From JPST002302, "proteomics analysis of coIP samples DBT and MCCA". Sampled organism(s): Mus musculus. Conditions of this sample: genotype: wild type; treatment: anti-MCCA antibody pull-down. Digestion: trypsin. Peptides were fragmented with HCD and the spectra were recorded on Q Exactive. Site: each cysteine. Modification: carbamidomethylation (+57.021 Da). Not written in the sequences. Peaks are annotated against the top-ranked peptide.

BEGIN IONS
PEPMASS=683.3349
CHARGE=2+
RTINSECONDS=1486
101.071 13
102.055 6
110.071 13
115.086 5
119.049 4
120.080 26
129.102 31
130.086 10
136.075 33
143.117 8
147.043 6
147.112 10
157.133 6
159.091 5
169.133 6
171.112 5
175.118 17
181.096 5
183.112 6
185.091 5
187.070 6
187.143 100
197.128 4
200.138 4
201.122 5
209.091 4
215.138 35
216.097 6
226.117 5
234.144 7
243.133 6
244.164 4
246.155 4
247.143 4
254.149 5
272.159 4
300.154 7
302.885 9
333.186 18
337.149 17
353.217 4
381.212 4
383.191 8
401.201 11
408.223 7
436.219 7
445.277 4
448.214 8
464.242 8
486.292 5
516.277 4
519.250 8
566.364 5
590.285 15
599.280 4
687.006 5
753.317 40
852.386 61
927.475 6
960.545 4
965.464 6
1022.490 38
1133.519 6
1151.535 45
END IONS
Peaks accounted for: 175.118 = y1 | 246.155 = y2 | 333.186 = y3 | 448.214 = y4 | 519.250 = y5 | 590.285 = y6 | 753.317 = y7 | 852.386 = y8 | 965.464 = y9 | 1022.490 = y10 | 1151.535 = y11 | 215.138 = b2 | 401.201 = b4 | 1133.519 = y11-H2O | 197.128 = b2-H2O | 383.191 = b4-H2O | 187.143 = a2 | 143.117 = int. GI-CO | 171.112 = int. GI | 187.070 = int. EG | 243.133 = int. IE | 300.154 = int. IEG | 102.055 = E immonium
Sequence: TIEGIVM(+31.99)AADSAR
Est. probability: 90%
Competing matches: none found
Modified residues: dioxidation on M7 | Calculated monoisotopic mass: 1364.6606 Da | Error: -3.9 ppm | Matched intensity: 59% | Cleavages seen: 11 of 12 | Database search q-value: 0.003 | Observed mass: 1364.655 Da | Order not shown by the fragments: T1-I2